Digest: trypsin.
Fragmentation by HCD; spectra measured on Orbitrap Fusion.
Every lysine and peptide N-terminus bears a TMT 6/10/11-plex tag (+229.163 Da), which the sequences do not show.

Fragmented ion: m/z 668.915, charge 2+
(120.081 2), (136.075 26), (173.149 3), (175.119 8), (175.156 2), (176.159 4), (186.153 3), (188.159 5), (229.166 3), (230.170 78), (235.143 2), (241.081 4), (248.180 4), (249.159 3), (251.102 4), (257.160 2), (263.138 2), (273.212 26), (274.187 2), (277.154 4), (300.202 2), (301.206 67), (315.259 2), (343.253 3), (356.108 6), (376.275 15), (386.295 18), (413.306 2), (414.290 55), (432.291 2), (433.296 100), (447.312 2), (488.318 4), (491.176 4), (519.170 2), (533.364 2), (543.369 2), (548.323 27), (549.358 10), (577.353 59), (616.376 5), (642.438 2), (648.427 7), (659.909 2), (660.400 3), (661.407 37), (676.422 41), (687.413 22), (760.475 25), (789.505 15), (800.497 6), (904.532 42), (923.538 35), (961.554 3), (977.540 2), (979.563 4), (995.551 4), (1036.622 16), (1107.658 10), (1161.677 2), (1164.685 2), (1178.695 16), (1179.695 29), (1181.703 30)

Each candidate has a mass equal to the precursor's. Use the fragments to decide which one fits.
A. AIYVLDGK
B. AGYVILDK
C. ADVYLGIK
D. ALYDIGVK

A

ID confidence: 99%
Fragment ions:
- 136.075: Y immonium
- 230.170: cleaved tag
- 235.143: int. YV-28
- 249.159: int. IY-28
- 263.138: int. YV
- 273.212: a1
- 277.154: int. IY
- 301.206: b1
- 376.275: y1
- 386.295: a2
- 414.290: b2
- 433.296: y2
- 548.323: y3
- 549.358: a3
- 577.353: b3
- 648.427: a4
- 659.909: p-18^2
- 660.400: p-17^2
- 661.407: y4
- 676.422: b4
- 760.475: y5
- 789.505: b5
- 904.532: b6
- 923.538: y6
- 961.554: b7
- 1036.622: y7